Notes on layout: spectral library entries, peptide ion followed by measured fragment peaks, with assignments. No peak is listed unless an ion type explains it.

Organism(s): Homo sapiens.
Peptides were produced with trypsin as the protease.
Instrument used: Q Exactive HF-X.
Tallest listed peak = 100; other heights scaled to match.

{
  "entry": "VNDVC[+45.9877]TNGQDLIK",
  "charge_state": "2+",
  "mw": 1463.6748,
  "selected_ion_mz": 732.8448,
  "mz": [1037.474, 329.145, 888.474, 1251.569, 214.119, 428.214, 400.220, 787.432, 147.113, 673.386, 724.339, 1136.538, 478.144, 792.301, 230.078],
  "I": [100, 69, 30, 28, 25, 22, 21, 17, 16, 14, 13, 10, 9, 8, 7],
  "label": ["y9", "b3", "y8", "y11", "b2", "b4", "a4", "y7", "y1", "y6", "precursor-NH3^2", "y10", "internal-NDVC[+45.9877]", "b7", "internal-ND"]
}
Match confidence: 99%

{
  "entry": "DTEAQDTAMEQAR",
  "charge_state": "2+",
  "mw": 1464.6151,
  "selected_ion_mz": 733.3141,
  "mz": [921.411, 1049.468, 806.384, 705.342, 1120.505, 346.126, 328.112, 503.252, 417.160, 634.297, 545.228, 374.212, 217.082, 399.148],
  "I": [100, 69, 69, 65, 53, 52, 50, 50, 39, 35, 35, 26, 26, 24],
  "label": ["y8", "y9", "y7", "y6", "y10", "b3", "b3-H2O", "y4", "b4", "y5", "b5", "y3", "b2", "b4-H2O"]
}
Match confidence: 99%

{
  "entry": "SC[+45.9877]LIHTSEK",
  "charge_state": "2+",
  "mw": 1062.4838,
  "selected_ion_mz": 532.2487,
  "mz": [147.113, 237.036, 601.295, 110.071, 129.102, 209.040, 714.377, 464.234, 827.460, 130.087, 350.118, 363.186, 301.150],
  "I": [100, 93, 92, 90, 89, 76, 59, 56, 36, 34, 30, 27, 21],
  "label": ["y1", "b2", "y5", "imm(H)", "y1-H2O", "a2", "y6", "y4", "y7", "y1-NH3", "b3", "y3", "y5^2"]
}
Match confidence: 99%

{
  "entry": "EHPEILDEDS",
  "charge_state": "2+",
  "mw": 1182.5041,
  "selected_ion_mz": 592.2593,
  "mz": [606.287, 221.078, 106.050, 267.106, 203.065, 834.394, 719.368],
  "I": [100, 68, 60, 56, 55, 52, 43],
  "label": ["b5", "y2", "y1", "b2", "y2-H2O", "b7", "b6"]
}
Match confidence: 99%